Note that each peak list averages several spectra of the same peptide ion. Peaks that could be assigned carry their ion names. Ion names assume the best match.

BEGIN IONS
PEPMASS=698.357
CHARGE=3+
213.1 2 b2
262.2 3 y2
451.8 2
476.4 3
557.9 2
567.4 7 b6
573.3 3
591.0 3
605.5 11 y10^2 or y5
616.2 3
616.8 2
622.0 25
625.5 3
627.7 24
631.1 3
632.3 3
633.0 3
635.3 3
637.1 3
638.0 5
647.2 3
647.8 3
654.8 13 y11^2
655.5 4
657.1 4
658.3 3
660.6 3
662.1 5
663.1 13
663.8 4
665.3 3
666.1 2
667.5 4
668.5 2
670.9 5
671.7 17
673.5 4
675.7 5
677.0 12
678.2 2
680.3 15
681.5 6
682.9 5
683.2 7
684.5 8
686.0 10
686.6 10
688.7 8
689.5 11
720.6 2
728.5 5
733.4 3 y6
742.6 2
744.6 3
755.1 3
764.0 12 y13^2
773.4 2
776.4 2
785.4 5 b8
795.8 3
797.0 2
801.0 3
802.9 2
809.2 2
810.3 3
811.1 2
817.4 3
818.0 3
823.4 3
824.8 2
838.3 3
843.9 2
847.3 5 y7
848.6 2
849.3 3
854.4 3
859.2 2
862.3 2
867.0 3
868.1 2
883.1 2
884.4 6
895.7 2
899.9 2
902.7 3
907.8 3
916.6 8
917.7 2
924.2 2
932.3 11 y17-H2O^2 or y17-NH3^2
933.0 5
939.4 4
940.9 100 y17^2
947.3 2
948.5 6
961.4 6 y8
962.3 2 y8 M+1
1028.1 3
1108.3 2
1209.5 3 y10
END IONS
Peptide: LVPSGIAFVTFNNQEDVDK
Reliability: firm
Mods: none; Elemental formula: C94H145N23O31; Calculated mass: 2092.0477 Da; Matched intensity: 32%; Cleavages seen: 8 of 18; Source protein: Single-stranded TG1-3 DNA-binding protein (tcg1, Q9HEQ9); Position in protein: 87-105; Protein's organism: Schizosaccharomyces pombe; Order not fixed by the main ion series: L1-V2, P3-I6, A7-F8, T10-F11, Q14-V17, D18-K19

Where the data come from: Sample species: Schizosaccharomyces pombe. The peptide ions were fragmented by CID. Fragment masses are of low resolution, good to about 0.5 m/z.